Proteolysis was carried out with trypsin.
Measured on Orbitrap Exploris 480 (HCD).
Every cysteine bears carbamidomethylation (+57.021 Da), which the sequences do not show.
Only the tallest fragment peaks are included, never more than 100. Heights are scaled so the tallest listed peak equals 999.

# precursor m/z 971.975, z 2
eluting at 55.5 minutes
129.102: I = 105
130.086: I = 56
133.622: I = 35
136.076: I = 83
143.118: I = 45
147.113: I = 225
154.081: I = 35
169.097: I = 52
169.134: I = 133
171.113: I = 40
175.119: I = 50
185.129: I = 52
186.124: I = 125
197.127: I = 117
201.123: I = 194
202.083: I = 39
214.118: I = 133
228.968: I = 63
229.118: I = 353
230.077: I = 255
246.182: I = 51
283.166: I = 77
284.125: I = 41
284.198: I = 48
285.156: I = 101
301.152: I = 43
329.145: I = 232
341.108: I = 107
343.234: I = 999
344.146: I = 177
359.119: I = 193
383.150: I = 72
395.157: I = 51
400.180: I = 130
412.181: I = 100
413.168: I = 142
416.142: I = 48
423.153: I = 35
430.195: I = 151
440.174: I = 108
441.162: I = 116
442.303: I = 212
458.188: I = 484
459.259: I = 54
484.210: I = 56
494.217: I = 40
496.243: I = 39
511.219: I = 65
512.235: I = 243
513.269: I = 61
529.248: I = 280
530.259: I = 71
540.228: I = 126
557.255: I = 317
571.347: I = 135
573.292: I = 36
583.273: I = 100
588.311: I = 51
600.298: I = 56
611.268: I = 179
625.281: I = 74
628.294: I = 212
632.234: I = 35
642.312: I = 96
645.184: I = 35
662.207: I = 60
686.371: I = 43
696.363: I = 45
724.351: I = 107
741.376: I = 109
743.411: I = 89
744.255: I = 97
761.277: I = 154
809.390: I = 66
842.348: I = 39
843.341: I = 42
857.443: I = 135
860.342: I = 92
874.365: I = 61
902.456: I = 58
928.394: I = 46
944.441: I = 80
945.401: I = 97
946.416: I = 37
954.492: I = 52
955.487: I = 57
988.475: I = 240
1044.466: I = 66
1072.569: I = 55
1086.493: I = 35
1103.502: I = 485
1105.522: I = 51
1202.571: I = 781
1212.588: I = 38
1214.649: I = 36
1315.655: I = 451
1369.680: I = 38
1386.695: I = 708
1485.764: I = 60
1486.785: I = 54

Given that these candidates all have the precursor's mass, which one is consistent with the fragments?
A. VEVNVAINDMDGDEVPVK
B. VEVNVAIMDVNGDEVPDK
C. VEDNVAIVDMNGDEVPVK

C = VEDNVAIVDMNGDEVPVK. Matched fragment ions of the b and y series: 8 for A, 2 for B and 19 for C.

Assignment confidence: 0.99
Peaks accounted for: 129.102 [y1-H2O], 130.086 [y1-NH3], 143.118 [internal VA-CO], 147.113 [y1], 169.134 [internal VP-CO], 171.113 [internal VA], 185.129 [internal AI], 186.124 [internal NV-CO], 197.127 [internal VP], 201.123 [a2], 202.083 [internal DN-CO], 214.118 [internal NV], 229.118 [b2], 230.077 [internal DN], 246.182 [y2], 284.198 [internal VAI], 285.156 [internal NVA], 329.145 [internal DNV], 341.108 [internal EDN-H2O], 343.234 [y3], 344.146 [b3], 359.119 [internal EDN], 400.180 [internal DNVA], 416.142 [internal NGDE], 430.195 [a4], 440.174 [b4-H2O], 441.162 [b4-NH3], 442.303 [y4], 458.188 [b4], 540.228 [b5-NH3], 557.255 [b5], 571.347 [y5], 600.298 [a6], 611.268 [b6-NH3], 628.294 [b6], 686.371 [y6], 724.351 [b7-NH3], 741.376 [b7], 857.443 [y8], 988.475 [y9], 1103.502 [y10], 1202.571 [y11], 1315.655 [y12], 1386.695 [y13], 1485.764 [y14]